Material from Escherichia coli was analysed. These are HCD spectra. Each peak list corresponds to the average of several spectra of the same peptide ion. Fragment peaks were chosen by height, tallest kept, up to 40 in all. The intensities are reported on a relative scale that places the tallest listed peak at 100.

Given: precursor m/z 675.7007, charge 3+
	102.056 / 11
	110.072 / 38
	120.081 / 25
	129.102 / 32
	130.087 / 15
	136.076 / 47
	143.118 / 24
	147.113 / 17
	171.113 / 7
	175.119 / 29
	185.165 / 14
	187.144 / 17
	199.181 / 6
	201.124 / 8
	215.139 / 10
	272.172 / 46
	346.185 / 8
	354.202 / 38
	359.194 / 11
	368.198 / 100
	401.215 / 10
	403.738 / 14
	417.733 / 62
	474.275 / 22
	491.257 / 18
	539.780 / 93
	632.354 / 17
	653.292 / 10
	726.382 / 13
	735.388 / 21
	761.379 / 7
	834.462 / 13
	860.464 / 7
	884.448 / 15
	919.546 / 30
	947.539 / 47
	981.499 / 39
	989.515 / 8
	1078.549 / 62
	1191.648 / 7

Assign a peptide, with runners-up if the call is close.
GRPVSTHVLPPASPLDEPR
Estimated probability: 0.99
Runners-up: n/a

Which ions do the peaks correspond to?
368.20 b7++; 539.78 y10++; 1078.55 y10; 417.73 b8++; 947.54 b9; 272.17 y2; 981.50 y9; 110.07 immonium H; 919.55 a9; 175.12 y1; 474.28 b9++; 735.39 b7; 491.26 y9++; 884.45 y8; 834.46 b8; 726.38 y6; 359.19 b7-H2O++; 102.06 immonium E; 401.22 y3; 1191.65 y11